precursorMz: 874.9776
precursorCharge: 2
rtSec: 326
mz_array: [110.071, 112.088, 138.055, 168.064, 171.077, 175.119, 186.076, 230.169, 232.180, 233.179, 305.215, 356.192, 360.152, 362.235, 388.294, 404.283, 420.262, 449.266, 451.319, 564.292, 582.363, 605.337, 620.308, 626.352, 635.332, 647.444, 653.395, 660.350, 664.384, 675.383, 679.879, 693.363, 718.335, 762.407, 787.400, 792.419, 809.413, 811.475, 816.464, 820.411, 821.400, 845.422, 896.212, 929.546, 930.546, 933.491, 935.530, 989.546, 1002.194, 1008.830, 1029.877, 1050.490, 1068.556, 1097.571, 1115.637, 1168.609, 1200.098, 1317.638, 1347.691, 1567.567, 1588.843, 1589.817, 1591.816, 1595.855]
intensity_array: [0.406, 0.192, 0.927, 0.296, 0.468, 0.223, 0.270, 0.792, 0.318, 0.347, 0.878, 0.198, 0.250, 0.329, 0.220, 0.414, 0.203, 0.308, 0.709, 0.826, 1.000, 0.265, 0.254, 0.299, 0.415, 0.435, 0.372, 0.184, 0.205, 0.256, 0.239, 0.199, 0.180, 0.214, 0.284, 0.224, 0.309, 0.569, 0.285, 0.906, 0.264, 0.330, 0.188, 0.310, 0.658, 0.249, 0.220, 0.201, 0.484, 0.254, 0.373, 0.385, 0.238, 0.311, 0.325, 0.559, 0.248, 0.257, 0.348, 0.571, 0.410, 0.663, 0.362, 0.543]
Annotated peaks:
y1 +K[TMTpro]	451.319
y2 +M	582.363
y3 +A	653.395
y4 +Y	816.464
y5 +L	929.546
b1 +[TMTpro]-G	362.235
b2 +S	449.266
b3 +D	564.292
b4 +A	635.332
b6 +GQ	820.411
b7 +L	933.491
a6	792.419
tag ion	305.215
Peptide: [TMTpro]-GSDAGQLYAMK[TMTpro], probability 0.99
Elemental formula: C64[13C]14H127N15[15N]4O23S
Intensity explained: 28%
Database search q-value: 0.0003
Protein: Ribosomal protein S6 kinase alpha-2 (RPS6KA2, Q15349)
Protein's organism: Homo sapiens
Observed mass: 1747.941 Da
Order taken from the database: G5-Q6

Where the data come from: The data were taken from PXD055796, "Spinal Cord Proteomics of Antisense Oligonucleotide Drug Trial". The sample is from Homo sapiens. The sample: run type: fraction series; material: spinal cord tissue; extract: high-pH reversed-phase peptide fraction; fraction: 87. Peptides were generated by digestion with trypsin. The instrument was Orbitrap Astral, and the fragmentation method was HCD.